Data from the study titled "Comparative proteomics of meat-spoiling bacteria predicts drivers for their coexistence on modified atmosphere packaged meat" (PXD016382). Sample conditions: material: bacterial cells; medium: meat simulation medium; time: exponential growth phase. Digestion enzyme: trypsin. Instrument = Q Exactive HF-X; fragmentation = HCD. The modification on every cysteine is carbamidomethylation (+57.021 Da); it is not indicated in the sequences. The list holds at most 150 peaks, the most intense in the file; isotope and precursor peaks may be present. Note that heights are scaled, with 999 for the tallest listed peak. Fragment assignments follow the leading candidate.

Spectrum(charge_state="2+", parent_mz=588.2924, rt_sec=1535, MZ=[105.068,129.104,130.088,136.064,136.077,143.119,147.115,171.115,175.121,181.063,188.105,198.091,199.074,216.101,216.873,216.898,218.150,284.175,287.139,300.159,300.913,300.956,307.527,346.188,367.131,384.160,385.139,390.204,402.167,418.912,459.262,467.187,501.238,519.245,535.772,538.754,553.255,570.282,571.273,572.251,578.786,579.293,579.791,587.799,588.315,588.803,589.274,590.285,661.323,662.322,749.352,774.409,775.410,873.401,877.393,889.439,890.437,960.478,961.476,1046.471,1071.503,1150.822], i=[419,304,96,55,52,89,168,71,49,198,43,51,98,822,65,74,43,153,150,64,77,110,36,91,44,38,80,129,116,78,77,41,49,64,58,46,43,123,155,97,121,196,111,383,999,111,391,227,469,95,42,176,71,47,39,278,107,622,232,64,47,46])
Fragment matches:
147.115 → y_1 +K
390.204 → y_3 +NE
519.245 → y_4 +E
590.285 → y_5 +A
661.323 → y_6 +A
774.409 → y_7 +I
889.439 → y_8 +D
960.478 → y_9 +A
216.101 → b_2 +SQ
287.139 → b_3 +A
402.167 → b_4 +D
129.104 → y_1-H2O
130.088 → y_1-NH3
501.238 → y_4-H2O
1071.503 → y_10-NH3
535.772 → y_10-H2O^2
198.091 → b_2-H2O
199.074 → b_2-NH3
384.160 → b_4-H2O
385.139 → b_4-NH3
188.105 → a_2
300.159 → internal-ADI
662.322 → y_6 13C
775.410 → y_7 13C
890.437 → y_8 13C
961.476 → y_9 13C
Shortlist:
1. SQADIAAENEK - strong, 90%
Elemental formula: C47H78N14O21
Monoisotopic mass: 1174.5466 Da
Mass error: +20.1 ppm
Matched intensity: 49%
Backbone bonds with an ion: 8 of 10
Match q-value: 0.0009